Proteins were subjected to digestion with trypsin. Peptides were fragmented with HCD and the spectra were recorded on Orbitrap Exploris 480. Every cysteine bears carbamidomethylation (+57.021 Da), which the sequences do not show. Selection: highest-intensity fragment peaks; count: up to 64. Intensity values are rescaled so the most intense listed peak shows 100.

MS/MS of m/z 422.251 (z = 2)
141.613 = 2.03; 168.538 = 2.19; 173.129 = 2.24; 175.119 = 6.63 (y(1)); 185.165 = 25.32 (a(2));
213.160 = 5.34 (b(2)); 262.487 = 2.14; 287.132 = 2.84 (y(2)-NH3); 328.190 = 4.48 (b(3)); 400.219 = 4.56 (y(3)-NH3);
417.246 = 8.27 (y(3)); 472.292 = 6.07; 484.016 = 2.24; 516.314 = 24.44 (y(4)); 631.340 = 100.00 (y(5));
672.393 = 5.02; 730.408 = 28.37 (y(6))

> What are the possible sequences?
LVDVLER
Confidence in the match: confident, 99%

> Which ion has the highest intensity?
m/z 631.340 is labelled y(5), which refers to the last 5 residues (DVLER), charge 1+.

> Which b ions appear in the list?
b2 and b3.

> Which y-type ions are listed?
y1, y3, y4, y5 and y6.

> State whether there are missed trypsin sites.
Missed cleavages: none.